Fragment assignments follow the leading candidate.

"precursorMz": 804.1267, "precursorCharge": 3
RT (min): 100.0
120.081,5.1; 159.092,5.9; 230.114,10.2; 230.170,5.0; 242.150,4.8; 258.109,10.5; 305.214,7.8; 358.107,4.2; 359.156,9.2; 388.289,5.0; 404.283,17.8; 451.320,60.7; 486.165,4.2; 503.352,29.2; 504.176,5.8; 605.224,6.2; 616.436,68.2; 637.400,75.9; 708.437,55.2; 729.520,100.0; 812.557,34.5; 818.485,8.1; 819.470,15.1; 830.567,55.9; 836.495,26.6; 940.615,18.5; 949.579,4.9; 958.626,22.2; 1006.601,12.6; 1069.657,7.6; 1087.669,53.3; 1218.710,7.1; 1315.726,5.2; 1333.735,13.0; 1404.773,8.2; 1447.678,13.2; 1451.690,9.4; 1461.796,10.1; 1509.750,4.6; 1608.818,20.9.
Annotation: 451.320 -> y1 +K(+304.21), 637.400 -> y2 +W, 708.437 -> y3 +A, 836.495 -> y4 +Q, 949.579 -> y5 +L, 1006.601 -> y6 +G, 404.283 -> b1 +(+304.21)-V, 503.352 -> b2 +V, 616.436 -> b3 +L, 729.520 -> b4 +L, 830.567 -> b5 +T, 958.626 -> b6 +Q, 1087.669 -> b7 +E, 1218.710 -> b8 +M, 1333.735 -> b9 +D, 1404.773 -> b10 +A, 1461.796 -> b11 +G, 818.485 -> y4-H2O, 819.470 -> y4-NH3, 812.557 -> b5-H2O, 940.615 -> b6-H2O, 1069.657 -> b7-H2O, 1315.726 -> b9-H2O, 230.114 -> internal TQ, 242.150 -> internal LQ, 258.109 -> internal QE, 359.156 -> internal TQE, 504.176 -> internal QEMD, 159.092 -> immonium W, 305.214 -> cleaved tag
Assignment: (+304.21)-VVLLTQEMDAGLQAWK(+304.21) [0.99]
PTMs: a TMTpro tag on the N-terminus and a TMTpro tag on K16
Formula: C97[13C]14H182N22[15N]4O30S
Explained intensity: 91%
Precursor neutral mass: 2409.358 Da

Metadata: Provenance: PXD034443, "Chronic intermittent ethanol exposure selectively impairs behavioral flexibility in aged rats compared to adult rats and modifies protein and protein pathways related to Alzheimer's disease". Sample organism: Rattus norvegicus. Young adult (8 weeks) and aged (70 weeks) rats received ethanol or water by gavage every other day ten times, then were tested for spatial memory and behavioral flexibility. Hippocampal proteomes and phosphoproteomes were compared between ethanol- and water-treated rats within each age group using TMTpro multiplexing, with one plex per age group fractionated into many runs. Recorded for this sample: material: hippocampus; time: aged (70 weeks old at start); tmt mix: ethanol gavage and water gavage rats; fraction: 12. The protease here was trypsin. Instrument: Q Exactive HF.